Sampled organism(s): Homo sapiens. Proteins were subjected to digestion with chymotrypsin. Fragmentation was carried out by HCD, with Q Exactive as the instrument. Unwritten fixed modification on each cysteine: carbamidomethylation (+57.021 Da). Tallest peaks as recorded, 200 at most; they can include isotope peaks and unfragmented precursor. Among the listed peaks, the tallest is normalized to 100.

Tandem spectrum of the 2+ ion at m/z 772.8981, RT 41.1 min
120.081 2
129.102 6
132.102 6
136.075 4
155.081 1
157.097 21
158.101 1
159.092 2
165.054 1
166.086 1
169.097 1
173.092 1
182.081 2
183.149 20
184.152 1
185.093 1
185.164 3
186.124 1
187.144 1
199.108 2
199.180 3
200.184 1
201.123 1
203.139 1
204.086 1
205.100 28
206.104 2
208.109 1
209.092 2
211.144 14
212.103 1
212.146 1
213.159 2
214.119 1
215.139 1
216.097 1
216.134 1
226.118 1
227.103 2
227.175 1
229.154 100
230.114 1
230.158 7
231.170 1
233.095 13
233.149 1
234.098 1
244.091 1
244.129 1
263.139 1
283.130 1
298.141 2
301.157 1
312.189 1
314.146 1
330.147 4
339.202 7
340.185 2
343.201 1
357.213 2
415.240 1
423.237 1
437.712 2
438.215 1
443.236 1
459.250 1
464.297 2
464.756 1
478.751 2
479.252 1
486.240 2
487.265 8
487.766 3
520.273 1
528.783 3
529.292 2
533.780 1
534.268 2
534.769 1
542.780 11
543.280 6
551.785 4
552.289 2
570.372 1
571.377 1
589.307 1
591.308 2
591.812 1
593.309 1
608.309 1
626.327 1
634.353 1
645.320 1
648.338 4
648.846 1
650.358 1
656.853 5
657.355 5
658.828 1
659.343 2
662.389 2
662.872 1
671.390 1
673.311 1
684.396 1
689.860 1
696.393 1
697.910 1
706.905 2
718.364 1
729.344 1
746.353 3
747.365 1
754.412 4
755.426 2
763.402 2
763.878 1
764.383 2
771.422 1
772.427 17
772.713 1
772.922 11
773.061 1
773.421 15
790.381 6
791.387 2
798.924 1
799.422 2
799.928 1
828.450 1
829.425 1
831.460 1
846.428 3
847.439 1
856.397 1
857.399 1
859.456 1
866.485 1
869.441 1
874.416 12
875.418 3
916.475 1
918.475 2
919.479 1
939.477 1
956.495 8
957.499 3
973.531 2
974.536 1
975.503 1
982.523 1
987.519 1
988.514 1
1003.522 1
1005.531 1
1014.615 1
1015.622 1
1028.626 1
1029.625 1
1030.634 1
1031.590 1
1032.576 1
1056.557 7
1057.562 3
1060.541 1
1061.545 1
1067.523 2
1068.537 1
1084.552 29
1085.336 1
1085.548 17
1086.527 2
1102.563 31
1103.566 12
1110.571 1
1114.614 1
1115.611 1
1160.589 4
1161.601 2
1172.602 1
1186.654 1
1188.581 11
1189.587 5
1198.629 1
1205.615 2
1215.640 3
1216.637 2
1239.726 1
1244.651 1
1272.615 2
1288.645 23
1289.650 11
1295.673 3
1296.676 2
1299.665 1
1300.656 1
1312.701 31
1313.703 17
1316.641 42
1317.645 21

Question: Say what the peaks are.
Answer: 132.10 (y1), 229.15 (y2), 357.21 (y3), 1102.56 (y10), 551.79 (y10++), 1215.64 (y11), 1312.70 (y12), 656.85 (y12++), 233.10 (b2), 330.15 (b3), 443.24 (b4), 859.46 (b7), 916.48 (b8), 1188.58 (b11), 1316.64 (b12), 658.83 (b12++), 211.14 (y2-H2O), 339.20 (y3-H2O), 340.19 (y3-NH3), 1084.55 (y10-H2O), 542.78 (y10-H2O++), 1198.63 (y11-NH3), 1295.67 (y12-NH3), 648.34 (y12-NH3++), 205.10 (a2), 415.24 (a4), 1160.59 (a11), 1288.65 (a12), 764.38 (parent-NH3++), 226.12 (int(QP)), 314.15 (int(GQQ)), 464.30 (int(PLPR)), 136.08 (imm(Y)), 206.10 (a2 isotope), 212.15 (y2-H2O isotope), 230.16 (y2 isotope), 234.10 (b2 isotope), 543.28 (y10-H2O++ isotope), 552.29 (y10++ isotope), 657.36 (y12++ isotope), 1085.55 (y10-H2O isotope), 1103.57 (y10 isotope), 1161.60 (a11 isotope), 1189.59 (b11 isotope), 1216.64 (y11 isotope), 1289.65 (a12 isotope), 1296.68 (y12-NH3 isotope), 1313.70 (y12 isotope), 1317.65 (b12 isotope)

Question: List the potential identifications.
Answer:
1. TMPLPRYGSGQQPL, probability 99%